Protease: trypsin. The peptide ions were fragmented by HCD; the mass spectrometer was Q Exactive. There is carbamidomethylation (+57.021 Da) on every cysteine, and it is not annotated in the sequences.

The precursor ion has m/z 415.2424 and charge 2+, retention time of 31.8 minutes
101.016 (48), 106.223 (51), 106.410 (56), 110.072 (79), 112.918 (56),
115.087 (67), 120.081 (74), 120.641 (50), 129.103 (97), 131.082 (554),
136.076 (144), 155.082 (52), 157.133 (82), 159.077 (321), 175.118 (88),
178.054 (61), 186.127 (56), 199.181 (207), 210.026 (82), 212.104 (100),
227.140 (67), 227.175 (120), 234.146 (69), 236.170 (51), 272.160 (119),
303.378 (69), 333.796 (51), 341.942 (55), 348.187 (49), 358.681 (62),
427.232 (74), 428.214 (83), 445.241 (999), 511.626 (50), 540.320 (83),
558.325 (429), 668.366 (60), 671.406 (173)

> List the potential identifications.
{"SAILPNSK": "99%"}

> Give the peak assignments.
129.103: y(1)-H2O
131.082: a(2)
159.077: b(2)
199.181: internal-IL-CO
212.104: internal-PN
227.175: internal-IL
234.146: y(2)
272.160: b(3)
348.187: y(3)
427.232: y(4)-H2O
428.214: y(4)-NH3
445.241: y(4)
540.320: y(5)-H2O
558.325: y(5)
671.406: y(6)

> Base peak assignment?
The peak at m/z 445.241 is assigned to y(4), which represents the last 4 residues (PNSK), charge 1+.

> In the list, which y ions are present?
y2, y3, y4, y5 and y6.